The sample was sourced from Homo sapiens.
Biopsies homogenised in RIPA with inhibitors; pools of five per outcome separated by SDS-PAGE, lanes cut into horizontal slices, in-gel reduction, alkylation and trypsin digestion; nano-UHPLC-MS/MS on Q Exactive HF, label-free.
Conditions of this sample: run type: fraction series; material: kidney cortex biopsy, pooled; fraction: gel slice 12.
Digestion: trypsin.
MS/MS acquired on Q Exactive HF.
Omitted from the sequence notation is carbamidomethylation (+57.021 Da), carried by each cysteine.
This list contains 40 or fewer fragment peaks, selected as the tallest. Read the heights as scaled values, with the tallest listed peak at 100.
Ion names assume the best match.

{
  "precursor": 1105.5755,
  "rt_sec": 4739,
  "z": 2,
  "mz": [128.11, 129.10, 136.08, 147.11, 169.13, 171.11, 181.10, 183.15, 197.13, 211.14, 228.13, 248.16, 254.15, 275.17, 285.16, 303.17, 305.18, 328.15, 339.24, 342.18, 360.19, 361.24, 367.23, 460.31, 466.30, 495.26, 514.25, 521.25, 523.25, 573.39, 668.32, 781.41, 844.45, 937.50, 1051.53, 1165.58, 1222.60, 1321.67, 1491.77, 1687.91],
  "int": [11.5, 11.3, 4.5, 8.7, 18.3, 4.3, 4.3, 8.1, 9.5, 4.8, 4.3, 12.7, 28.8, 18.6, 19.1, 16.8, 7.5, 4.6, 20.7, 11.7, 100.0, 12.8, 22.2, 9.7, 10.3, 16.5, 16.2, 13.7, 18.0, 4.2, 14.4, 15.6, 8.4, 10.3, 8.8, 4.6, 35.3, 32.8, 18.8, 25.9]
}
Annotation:
mz,ion
147.11,y1
305.18,y3
521.25,y5
668.32,y6
781.41,y7
937.50,y9
1051.53,y10
1165.58,y11
1222.60,y12
1321.67,y13
1491.77,y15
1687.91,y17
844.45,y17(2+)
303.17,b2
360.19,b3
523.25,b4
129.10,y1-H2O
285.16,b2-H2O
342.18,b3-H2O
128.11,a1
275.17,a2
495.26,a4
169.13,int. PV-CO
171.11,int. GI
197.13,int. PV
254.15,int. PVG
367.23,int. PVGI
466.30,int. PVGIV
136.08,imm Y
Rank 1: [Acetyl]-IFGYPVGIVGNNGVLFSESAK - 0.85; alternatively another sequence or form - 0.15
Modified residues: acetylation on the N-terminus | Formula: C103H156N24O30 | Monoisotopic mass: 2209.1419 Da | Precursor mass error: -2.5 ppm | Bonds covered: 14 of 20 | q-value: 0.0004 | Species: Homo sapiens